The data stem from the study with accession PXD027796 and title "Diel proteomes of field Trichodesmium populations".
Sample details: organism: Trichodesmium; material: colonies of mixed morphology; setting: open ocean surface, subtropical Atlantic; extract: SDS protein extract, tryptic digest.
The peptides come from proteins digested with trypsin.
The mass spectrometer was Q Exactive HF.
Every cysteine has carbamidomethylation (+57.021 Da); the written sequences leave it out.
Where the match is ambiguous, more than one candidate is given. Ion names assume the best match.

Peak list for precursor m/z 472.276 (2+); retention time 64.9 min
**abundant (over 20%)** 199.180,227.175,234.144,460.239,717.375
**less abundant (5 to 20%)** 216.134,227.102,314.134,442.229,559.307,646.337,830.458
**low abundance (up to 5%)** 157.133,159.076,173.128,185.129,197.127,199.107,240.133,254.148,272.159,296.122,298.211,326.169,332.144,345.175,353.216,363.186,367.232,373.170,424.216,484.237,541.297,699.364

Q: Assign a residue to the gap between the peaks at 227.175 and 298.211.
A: gap=71.036; residue=alanine (A); residue mass=71.037

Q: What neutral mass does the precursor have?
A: The m/z less the proton mass (1.00728), all multiplied by 2, is 942.537 Da.

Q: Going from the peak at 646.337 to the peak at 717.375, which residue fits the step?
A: The gap equals 71.038 and corresponds to alanine (A), which has a residue mass of 71.037.

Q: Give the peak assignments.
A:
157.133 internal LA-CO
159.076 internal AS
185.129 internal LA
197.127 internal VP
199.107 internal PE-CO
199.180 a2
216.134 y2-H2O
227.102 internal PE
227.175 b2
234.144 y2
254.148 internal LAS-H2O
272.159 internal LAS
296.122 internal PES-H2O
298.211 b3
314.134 internal PES
326.169 internal VPE
345.175 y3-H2O
363.186 y3
367.232 b4-H2O
442.229 y4-H2O
460.239 y4
541.297 y5-H2O
559.307 y5
646.337 y6
699.364 y7-H2O
717.375 y7
830.458 y8

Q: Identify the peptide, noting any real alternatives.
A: LLASVPESK (prob. 0.99)

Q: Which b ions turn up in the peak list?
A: b2 and b3.